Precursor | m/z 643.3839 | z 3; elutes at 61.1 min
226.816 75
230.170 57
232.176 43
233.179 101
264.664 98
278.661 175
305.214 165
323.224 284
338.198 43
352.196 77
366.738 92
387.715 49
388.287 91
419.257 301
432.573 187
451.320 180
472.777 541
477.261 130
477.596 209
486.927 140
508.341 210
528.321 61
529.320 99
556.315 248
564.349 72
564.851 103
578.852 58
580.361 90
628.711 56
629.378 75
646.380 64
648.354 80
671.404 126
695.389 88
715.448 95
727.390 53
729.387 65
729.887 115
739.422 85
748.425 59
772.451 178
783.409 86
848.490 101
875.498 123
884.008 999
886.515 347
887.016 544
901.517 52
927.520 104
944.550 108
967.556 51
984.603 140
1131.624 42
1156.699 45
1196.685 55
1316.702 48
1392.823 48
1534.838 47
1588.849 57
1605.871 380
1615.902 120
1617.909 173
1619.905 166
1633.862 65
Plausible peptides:
1. (tmtpro)-TGIRPDLVTYGK(tmtpro) - 99%
Elemental formula: C75[13C]14H148N18[15N]4O24
Theoretical neutral mass: 1927.1388 Da
Intensity explained: 26%
Bonds covered: 7 of 11
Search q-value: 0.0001
Neutral mass: 1927.130 Da
Order not fixed by the main ion series: T1-R4, P5-D6
Fragment annotation: 305.214: tag ion; 366.738: b4++; 451.320: y1; 472.777: b6++; 508.341: y2; 529.320: b7++; 578.852: b8++; 629.378: b9++; 671.404: y3; 715.448: b4-NH3; 739.422: b11++; 772.451: y4; 927.520: b6-NH3; 944.550: b6; 984.603: y6; 1156.699: b8; 1196.685: y8

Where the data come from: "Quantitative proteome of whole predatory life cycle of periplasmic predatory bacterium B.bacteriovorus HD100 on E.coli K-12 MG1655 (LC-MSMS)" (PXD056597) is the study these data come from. The analysed material came from Bdellovibrio bacteriovorus HD100. The sample: strain: HD100 and K-12 MG1655; material: cell pellet; genotype: wild type; medium: Ca/HEPES buffer. Enzymatic digestion was performed using trypsin. Spectrometer: Orbitrap Fusion Lumos.